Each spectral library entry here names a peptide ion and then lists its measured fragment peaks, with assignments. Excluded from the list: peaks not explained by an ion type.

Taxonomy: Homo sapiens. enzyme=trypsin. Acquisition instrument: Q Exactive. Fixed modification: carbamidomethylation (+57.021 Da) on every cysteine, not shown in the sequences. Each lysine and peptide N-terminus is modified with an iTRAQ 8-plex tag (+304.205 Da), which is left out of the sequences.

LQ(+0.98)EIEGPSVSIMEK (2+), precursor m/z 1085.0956
305.209	49	cleaved tag
390.299	21	a1
418.294	100	b1
451.316	64	y1
519.341	12	a2
547.339	53	b2
580.354	15	y2
648.382	17	a3
676.380	80	b3
711.401	13	y3
761.469	11	a4
789.466	33	b4
911.512	12	y5
918.501	32	b5
975.523	21	b6
1251.688	18	y9
Estimated probability: 99%

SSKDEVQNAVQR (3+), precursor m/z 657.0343
101.071	21	imm(Q)
112.087	16	imm(R-17)
158.092	15	y1-17
175.119	100	y1
286.152	27	y2-17
303.177	25	y2
392.242	36	b1
402.245	16	y3
473.282	26	y4
513.804	59	b4^2
570.300	14	y5-17
578.325	49	b5^2
587.327	50	y5
627.865	27	b6^2
691.888	21	b7^2
698.355	15	y6-17
715.385	55	y6
748.910	34	b8^2
784.425	16	b9^2
789.425	15	y11^2
814.453	47	y7
925.487	24	y8-18
943.495	78	y8
1058.526	35	y9
Estimated probability: 99%